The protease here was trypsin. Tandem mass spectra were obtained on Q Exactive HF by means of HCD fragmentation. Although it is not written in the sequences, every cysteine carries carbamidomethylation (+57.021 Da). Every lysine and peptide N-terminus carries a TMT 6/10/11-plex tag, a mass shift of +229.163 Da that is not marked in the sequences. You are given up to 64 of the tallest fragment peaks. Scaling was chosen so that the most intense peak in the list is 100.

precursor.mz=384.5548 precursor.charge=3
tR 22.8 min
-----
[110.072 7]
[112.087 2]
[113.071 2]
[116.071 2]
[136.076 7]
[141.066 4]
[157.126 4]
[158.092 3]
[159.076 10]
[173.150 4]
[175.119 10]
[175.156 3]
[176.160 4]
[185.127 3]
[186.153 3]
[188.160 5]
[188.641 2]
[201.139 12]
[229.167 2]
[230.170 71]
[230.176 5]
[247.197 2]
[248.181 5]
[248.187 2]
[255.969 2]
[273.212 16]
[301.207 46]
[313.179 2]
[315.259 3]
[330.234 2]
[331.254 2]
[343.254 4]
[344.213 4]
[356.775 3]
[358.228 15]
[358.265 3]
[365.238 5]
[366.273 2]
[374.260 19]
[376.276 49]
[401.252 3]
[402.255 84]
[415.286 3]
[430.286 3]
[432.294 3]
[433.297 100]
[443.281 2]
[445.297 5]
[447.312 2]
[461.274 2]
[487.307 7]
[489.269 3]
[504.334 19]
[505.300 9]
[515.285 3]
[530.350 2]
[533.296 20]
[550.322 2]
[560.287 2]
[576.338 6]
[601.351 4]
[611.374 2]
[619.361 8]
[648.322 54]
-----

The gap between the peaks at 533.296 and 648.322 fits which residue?
Taking the difference yields 115.026, in agreement with aspartate (D), residue mass 115.027.

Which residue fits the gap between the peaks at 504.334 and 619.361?
The distance between the peaks is 115.027, which fits the residue mass of aspartate (D), 115.027.

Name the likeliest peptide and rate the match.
{"ATMDAGK": 0.99}

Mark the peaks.
188.641 is y1++, 230.170 is intact tag, 273.212 is a1, 301.207 is b1, 358.265 is y1-H2O, 374.260 is a2, 376.276 is y1, 402.255 is b2, 415.286 is y2-H2O, 433.297 is y2, 487.307 is y3-NH3, 504.334 is y3, 505.300 is a3, 515.285 is b3-H2O, 533.296 is b3, 601.351 is y4-H2O, 619.361 is y4, 648.322 is b4

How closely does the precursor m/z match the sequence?
+0.3 ppm, based on a calculated m/z of 384.5547.